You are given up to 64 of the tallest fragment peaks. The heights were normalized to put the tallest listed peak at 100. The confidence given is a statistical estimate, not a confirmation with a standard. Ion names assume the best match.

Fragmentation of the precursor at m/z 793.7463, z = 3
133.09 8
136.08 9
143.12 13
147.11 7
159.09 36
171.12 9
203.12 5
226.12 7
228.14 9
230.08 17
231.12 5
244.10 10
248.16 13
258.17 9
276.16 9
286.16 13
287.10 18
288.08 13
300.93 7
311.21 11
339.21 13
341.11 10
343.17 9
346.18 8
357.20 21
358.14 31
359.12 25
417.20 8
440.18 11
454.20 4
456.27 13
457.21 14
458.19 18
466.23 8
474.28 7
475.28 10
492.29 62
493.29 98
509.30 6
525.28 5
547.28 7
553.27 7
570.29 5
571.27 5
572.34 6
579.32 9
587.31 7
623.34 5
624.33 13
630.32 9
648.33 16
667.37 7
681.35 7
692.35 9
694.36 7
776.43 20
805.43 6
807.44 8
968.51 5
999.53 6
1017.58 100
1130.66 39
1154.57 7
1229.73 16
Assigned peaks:
mz,ion
147.11,y1
248.16,y2
692.35,y6
805.43,y7
968.51,y8
1154.57,y10
587.31,y5-H2O
136.08,imm(Y)
Sequence: ELSLNDQQALIDAYISDLETK
Probability: 90%
Other candidates: nothing close
PTMs: none
Elemental formula: C103H167N25O39
Monoisotopic mass: 2378.1853 Da
Precursor error: +13.3 ppm
Share of listed intensity explained: 7%
Observed mass: 2378.217 Da
Order not fixed by the main ion series: E1-I11, D12-A13, S16-E19

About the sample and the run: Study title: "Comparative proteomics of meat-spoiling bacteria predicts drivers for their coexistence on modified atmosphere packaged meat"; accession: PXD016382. Conditions of this sample: material: bacterial cells; medium: meat simulation medium; time: exponential growth phase. Digestion of the proteins employed trypsin. For these measurements the instrument was Q Exactive HF-X and fragmentation was done by HCD.